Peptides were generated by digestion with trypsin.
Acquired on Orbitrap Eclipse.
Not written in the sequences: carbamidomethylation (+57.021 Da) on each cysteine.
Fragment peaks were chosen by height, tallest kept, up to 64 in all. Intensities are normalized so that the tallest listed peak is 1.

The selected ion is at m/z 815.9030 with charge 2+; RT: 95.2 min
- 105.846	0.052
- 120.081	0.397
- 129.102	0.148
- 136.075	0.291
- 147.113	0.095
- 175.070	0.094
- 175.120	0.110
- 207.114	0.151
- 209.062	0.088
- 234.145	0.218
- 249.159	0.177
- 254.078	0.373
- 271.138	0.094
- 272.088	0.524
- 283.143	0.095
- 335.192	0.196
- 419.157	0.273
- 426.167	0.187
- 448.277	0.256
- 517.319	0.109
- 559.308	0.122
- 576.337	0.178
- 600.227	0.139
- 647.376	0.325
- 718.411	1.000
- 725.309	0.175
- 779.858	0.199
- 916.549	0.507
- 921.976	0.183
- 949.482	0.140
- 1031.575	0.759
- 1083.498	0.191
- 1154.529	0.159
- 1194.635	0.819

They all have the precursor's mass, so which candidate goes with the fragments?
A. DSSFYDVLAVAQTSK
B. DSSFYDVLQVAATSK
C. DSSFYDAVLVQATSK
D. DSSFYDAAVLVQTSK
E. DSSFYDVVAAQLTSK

Answer E: DSSFYDVVAAQLTSK.

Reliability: 0.99
Peak labels:
120.081 → imm F
129.102 → y1-18
136.075 → imm Y
147.113 → y1
175.070 → a2
234.145 → y2
272.088 → b3-18
335.192 → y3
419.157 → b4-18
426.167 → int FYD
448.277 → y4
559.308 → y5-17
576.337 → y5
600.227 → b5
647.376 → y6
718.411 → y7
916.549 → y9
1031.575 → y10
1194.635 → y11